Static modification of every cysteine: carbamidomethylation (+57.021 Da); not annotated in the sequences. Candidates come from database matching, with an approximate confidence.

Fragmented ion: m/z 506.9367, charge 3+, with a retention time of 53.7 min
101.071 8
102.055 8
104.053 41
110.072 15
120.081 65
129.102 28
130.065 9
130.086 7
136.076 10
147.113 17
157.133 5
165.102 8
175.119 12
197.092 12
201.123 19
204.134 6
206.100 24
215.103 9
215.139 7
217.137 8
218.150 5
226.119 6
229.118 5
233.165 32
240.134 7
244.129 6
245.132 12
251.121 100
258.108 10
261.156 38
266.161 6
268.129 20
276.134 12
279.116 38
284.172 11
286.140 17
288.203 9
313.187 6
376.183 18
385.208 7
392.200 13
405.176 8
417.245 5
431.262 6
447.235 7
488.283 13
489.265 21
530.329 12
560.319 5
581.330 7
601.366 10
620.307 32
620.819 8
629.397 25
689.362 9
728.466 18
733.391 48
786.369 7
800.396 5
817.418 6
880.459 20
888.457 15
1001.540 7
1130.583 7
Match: IFQEIAQELYHK (prob. 0.99)
PTMs: none; Chemical formula: C71H107N17O20; Theoretical neutral mass: 1517.7878 Da; Precursor error: +0.3 ppm; Intensity explained: 33%; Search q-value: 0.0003; Residues whose order the peaks leave open: I1-F2
Assigned peaks:
mz,ion
147.11,y1 +K
284.17,y2 +H
447.24,y3 +Y
560.32,y4 +L
689.36,y5 +E
817.42,y6 +Q
888.46,y7 +A
1001.54,y8 +I
1130.58,y9 +E
261.16,b2 +IF
129.10,y1-H2O
130.09,y1-NH3
266.16,y2-H2O
800.40,y6-NH3
620.82,y10-H2O^2+
233.17,a2
313.19,IAQ internal
405.18,FQE internal
101.07,Imm-Q
102.06,Imm-E
110.07,Imm-H
120.08,Imm-F
136.08,Imm-Y
Apparently also in the isolation window: MFLMLDNK/2 at m/z 506.25, with b2 279.12, y3 376.18, b3 392.20, y4 489.27, y5 620.31, y6 733.39, y7 880.46

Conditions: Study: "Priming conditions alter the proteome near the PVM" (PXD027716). Sample from Mus musculus. Sample details: strain: T. gondii ME49 expressing GFP and luciferase; material: bone marrow-derived dendritic cells; treatment: Toxoplasma gondii infection; time: 2 h post-infection. Digestion enzyme: trypsin. Tandem mass spectra were obtained on Q Exactive HF by means of HCD fragmentation.